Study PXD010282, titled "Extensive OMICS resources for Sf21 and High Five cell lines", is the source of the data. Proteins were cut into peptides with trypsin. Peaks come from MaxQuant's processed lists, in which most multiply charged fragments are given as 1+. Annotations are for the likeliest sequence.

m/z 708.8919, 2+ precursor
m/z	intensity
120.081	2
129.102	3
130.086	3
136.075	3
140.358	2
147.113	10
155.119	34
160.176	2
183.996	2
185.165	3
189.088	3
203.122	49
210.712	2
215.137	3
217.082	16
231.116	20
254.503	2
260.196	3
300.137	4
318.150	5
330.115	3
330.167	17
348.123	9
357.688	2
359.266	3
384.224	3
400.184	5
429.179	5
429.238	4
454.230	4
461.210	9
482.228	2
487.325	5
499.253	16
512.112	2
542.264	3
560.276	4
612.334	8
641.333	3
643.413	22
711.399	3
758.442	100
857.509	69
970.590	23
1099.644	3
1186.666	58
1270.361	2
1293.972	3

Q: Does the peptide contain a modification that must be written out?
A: None.

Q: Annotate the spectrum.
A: 147.113 is y(1) +K; 260.196 is y(2) +I; 359.266 is y(3) +V; 487.325 is y(4) +Q; 643.413 is y(6) +GV; 758.442 is y(7) +D; 857.509 is y(8) +V; 970.590 is y(9) +L; 1099.644 is y(10) +E; 1186.666 is y(11) +S; 231.116 is b(2) +VM; 318.150 is b(3) +S; 560.276 is b(5) +EL; 129.102 is y(1)-H2O; 130.086 is y(1)-NH3; 300.137 is b(3)-H2O; 429.179 is b(4)-H2O; 542.264 is b(5)-H2O; 641.333 is b(6)-H2O; 203.122 is a(2); 189.088 is int(SE-CO); 217.082 is int(SE); 330.115 is int(MSE-H2O); 330.167 is int(SEL); 348.123 is int(MSE); 384.224 is int(GVQV); 400.184 is int(DGVQ); 429.238 is int(SELV); 461.210 is int(MSEL)

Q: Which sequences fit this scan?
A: VMSELVDGVQVIK
Confidence: 99%